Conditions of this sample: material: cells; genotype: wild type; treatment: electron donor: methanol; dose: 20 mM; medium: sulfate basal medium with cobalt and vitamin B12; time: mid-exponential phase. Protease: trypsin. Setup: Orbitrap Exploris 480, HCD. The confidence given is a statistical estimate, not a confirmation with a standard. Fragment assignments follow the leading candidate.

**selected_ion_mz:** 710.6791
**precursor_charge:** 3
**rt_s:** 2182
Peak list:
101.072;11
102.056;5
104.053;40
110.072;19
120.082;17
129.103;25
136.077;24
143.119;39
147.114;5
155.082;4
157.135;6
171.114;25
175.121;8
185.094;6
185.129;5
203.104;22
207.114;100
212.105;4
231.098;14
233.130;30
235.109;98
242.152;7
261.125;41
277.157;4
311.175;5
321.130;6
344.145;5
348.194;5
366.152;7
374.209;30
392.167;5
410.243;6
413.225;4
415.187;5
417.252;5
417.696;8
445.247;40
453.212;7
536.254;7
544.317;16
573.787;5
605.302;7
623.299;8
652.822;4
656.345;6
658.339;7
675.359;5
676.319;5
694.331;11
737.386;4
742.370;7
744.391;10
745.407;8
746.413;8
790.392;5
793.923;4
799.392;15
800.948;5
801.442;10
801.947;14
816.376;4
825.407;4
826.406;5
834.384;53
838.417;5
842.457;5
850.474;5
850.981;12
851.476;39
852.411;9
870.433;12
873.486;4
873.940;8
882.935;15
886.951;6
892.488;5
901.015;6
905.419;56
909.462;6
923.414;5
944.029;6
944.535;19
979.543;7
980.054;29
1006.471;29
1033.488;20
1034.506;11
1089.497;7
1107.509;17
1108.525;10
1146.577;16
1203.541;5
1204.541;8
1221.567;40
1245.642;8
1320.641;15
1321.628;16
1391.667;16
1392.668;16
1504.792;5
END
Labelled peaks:
| m/z | ion |
|---|---|
| 207.114 | a2 |
| 235.109 | b2 |
| 905.419 | y9 |
| 834.384 | y8 |
| 261.125 | internal-PY |
| 445.247 | internal-PYLA |
| 1221.567 | y12 |
| 104.053 | imm(M) |
| 143.119 | internal-AV-CO |
| 374.209 | internal-PYL |
| 233.130 | internal-PY-CO |
| 1006.471 | y10 |
| 171.114 | internal-AV |
| 136.077 | imm(Y) |
| 203.104 | internal-TT |
| 1107.509 | y11 |
| 120.082 | imm(F) |
| 544.317 | internal-PYLAV |
| 1392.668 | y14 isotope |
| 1391.667 | y14 |
| 882.935 | y17++ |
| 1320.641 | y13 |
| 694.331 | y6 |
| 1204.541 | y12-NH3 |
| 175.121 | y1 |
| 417.696 | y8++ |
| 873.940 | y17-H2O++ |
| 453.212 | y9++ |
| 366.152 | b3 |
| 1089.497 | y11-H2O |
| 536.254 | y4 |
| 157.135 | internal-LA-CO |
| 185.094 | internal-TT-H2O |
| 909.462 | b8 |
| 348.194 | internal-YLA |
| 1203.541 | y12-H2O |
| 676.319 | y6-H2O |
| 102.056 | imm(E) |
| 392.167 | internal-MPY |
| 185.129 | internal-LA |
| 277.157 | internal-YL |
| 155.082 | internal-T[-18.0106]A |
| 816.376 | y8-H2O |
| 212.105 | internal-AGT[-18.0106] |
| 825.407 | y16-H2O++ |
Ranking: {"SFMPYLAVNTTAGT[-18.0106]ASEMTR": 0.65, "SFMPYLAVNTTAGTAS[-18.0106]EMTR": 0.20}
Source protein: L-threonine dehydrogenase (C3Y92_00550, A0A4P6HFU0); Location: 133-152; Measured neutral mass: 2129.015 Da